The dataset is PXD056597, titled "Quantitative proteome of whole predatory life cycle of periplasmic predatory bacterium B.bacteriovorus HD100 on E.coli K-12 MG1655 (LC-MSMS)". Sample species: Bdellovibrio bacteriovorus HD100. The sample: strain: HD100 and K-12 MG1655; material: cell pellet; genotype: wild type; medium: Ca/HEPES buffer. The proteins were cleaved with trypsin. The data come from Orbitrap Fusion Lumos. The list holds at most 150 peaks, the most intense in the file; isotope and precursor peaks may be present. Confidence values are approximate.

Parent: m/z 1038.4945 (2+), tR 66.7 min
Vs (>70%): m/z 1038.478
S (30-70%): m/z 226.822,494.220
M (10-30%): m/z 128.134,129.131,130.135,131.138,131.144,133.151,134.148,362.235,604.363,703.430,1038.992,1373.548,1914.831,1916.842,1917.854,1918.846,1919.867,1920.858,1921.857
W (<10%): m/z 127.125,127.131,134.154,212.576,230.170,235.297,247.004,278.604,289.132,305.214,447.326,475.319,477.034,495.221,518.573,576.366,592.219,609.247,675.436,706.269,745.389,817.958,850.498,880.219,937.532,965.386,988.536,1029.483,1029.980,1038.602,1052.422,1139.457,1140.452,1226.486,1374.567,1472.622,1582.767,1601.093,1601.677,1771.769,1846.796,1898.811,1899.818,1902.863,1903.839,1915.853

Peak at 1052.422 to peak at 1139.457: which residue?
Observed difference: 87.035. Matching residue: serine (S). Residue mass: 87.032.

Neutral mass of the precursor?
Subtract 1.00728 from the m/z and multiply the result by 2: 2074.974 Da.

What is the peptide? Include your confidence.
[TMTpro]-GIEVFSSSNQNDGMMR
Reliability: near certain, 99%

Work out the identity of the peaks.
127.13 reporter ion
127.13 reporter ion
128.13 reporter ion
129.13 reporter ion
130.14 reporter ion
131.14 reporter ion
131.14 reporter ion
133.15 reporter ion
134.15 reporter ion
134.15 reporter ion
289.13 y2-NH3+
305.21 cleaved tag
362.24 b1+
447.33 a2+
475.32 b2+
494.22 y4+
495.22 y4+ isotope
576.37 a3+
592.22 y5-NH3+
604.36 b3+
609.25 y5+
675.44 a4+
703.43 b4+
706.27 y6-NH3+
850.50 b5+
937.53 b6+
965.39 y8+
1029.48 prec-H2O++
1029.98 prec-NH3++
1052.42 y9+
1139.46 y10+
1140.45 y10+ isotope
1226.49 y11+
1373.55 y12+
1472.62 y13+
1582.77 b12+
1601.68 y14+

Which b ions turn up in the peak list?
b1, b2, b3, b4, b5, b6 and b12.

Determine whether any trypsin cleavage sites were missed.
No, none.